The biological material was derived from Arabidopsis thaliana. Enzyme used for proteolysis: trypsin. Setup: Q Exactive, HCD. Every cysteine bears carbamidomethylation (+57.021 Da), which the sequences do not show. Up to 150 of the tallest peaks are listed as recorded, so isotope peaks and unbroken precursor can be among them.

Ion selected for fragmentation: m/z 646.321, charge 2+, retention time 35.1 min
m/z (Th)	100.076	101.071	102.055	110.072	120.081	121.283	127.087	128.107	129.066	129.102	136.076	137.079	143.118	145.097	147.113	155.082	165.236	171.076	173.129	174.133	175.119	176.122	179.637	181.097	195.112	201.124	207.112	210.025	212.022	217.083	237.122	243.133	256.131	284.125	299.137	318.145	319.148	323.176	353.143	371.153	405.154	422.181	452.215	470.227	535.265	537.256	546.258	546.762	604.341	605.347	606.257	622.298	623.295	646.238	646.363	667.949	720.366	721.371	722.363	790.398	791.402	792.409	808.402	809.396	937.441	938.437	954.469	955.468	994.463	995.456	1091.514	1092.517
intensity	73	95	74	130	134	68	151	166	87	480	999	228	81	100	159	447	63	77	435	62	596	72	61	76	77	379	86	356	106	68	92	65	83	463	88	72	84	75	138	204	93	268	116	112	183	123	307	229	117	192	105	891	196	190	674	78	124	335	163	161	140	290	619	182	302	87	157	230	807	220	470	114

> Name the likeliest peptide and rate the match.
VTPGESVSISCR, probability 0.99

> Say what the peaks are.
102.06,E immonium
127.09,int PG-CO
155.08,int PG
173.13,a2
174.13,a2+i
175.12,y1
176.12,y1+i
201.12,b2
217.08,int ES
256.13,int TPG
284.13,int PGE
405.15,y3-NH3
422.18,y3
470.23,int PGESV
535.27,y4
537.26,y10-H2O^2
546.26,y10^2
546.76,y10^2+i
622.30,y5
721.37,y6
808.40,y7
937.44,y8
938.44,y8+i
994.46,y9
1091.51,y10
1092.52,y10+i

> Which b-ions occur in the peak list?
b2.

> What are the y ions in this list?
y1, y3, y4, y5, y6, y7, y8, y9 and y10.